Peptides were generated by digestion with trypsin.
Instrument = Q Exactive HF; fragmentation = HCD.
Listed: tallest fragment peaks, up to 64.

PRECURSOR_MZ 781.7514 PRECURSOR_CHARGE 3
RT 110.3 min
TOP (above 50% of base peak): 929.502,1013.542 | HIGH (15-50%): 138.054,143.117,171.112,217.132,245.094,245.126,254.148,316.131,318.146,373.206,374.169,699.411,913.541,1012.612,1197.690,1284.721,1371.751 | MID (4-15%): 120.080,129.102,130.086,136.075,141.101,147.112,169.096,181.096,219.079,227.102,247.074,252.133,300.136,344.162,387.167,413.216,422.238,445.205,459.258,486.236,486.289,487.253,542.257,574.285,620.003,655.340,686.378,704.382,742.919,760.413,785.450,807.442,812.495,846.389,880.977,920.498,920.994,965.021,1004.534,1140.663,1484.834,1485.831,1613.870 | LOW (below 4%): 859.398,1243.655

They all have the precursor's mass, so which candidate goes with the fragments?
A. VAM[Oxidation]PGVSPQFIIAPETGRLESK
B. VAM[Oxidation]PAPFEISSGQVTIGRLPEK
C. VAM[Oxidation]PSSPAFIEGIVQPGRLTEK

The answer is B, VAM[Oxidation]PAPFEISSGQVTIGRLPEK.

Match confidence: 99%
Peak labels:
| m/z | ion |
|---|---|
| 147.11 | y1 |
| 373.21 | y3 |
| 486.29 | y4 |
| 699.41 | y6 |
| 812.50 | y7 |
| 913.54 | y8 |
| 1012.61 | y9 |
| 1140.66 | y10 |
| 1197.69 | y11 |
| 1284.72 | y12 |
| 1371.75 | y13 |
| 686.38 | y13++ |
| 1484.83 | y14 |
| 742.92 | y14++ |
| 1613.87 | y15 |
| 807.44 | y15++ |
| 880.98 | y16++ |
| 929.50 | y17++ |
| 965.02 | y18++ |
| 1013.54 | y19++ |
| 171.11 | b2 |
| 318.15 | b3 |
| 486.24 | b5 |
| 859.40 | b8 |
| 129.10 | y1-H2O |
| 130.09 | y1-NH3 |
| 920.50 | y17-H2O++ |
| 920.99 | y17-NH3++ |
| 1004.53 | y19-H2O++ |
| 254.15 | b3-CH4SO |
| 300.14 | b3-H2O |
| 422.24 | b5-CH4SO |
| 143.12 | a2 |
| 760.41 | parent-CH4SO+++ |
| 141.10 | internal PA-CO |
| 169.10 | internal PA |
| 217.13 | internal PF-CO |
| 219.08 | internal AM[Oxidation] |
| 227.10 | internal PE |
| 245.09 | internal M[Oxidation]P |
| 245.13 | internal PF |
| 316.13 | internal AM[Oxidation]P |
| 374.17 | internal PFE |
| 387.17 | internal AM[Oxidation]PA |
| 413.22 | internal PAPF |
| 445.21 | internal APFE |
| 487.25 | internal PFEI |
| 542.26 | internal PAPFE |
| 574.29 | internal PFEIS |
| 655.34 | internal PAPFEI |
| 120.08 | imm F |
| 1485.83 | y14 isotope |